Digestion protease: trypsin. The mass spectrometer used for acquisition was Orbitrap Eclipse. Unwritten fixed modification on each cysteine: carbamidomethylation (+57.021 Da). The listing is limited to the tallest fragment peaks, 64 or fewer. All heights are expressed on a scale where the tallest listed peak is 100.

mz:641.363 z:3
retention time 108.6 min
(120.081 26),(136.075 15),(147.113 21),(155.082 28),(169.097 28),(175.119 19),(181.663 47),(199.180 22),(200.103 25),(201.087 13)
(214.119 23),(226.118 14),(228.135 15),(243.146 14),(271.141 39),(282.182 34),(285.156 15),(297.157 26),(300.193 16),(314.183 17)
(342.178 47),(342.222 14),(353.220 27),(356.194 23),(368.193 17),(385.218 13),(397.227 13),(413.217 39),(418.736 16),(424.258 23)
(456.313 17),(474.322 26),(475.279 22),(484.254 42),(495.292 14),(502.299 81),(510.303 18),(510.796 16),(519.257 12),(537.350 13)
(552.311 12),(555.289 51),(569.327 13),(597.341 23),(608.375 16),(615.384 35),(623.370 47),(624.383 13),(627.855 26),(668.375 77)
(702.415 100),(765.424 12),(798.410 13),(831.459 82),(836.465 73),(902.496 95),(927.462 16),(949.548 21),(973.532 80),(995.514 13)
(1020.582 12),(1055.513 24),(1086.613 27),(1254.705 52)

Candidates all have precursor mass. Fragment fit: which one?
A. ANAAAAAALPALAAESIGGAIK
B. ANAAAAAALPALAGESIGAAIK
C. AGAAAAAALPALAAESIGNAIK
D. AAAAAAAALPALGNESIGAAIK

Final answer: C, AGAAAAAALPALAAESIGNAIK. Matches among the b and y ions: 1 for A, 1 for B, 21 for C and 6 for D.

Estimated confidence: firm
Assignments: [(702.415, "y(7)"), (902.496, "y(9)"), (831.459, "y(8)"), (502.299, "y(5)"), (973.532, "y(10)"), (668.375, "b(9)"), (836.465, "b(11)"), (1254.705, "y(13)"), (555.289, "b(8)"), (342.178, "b(5)"), (484.254, "b(7)"), (413.217, "b(6)"), (271.141, "b(4)"), (615.384, "y(6)"), (282.182, "int(ALP)"), (169.097, "int(PA)"), (1086.613, "y(11)"), (353.220, "int(AALP)"), (627.855, "y(13) 2+"), (200.103, "b(3)"), (356.194, "int(IGNA)"), (424.258, "int(PALAA)"), (214.119, "int(AAA)"), (147.113, "y(1)"), (949.548, "b(12)"), (314.183, "a(5)"), (285.156, "int(IGN)"), (243.146, "a(4)"), (385.218, "a(6)"), (201.087, "int(AE)"), (1020.582, "b(13)"), (765.424, "b(10)")]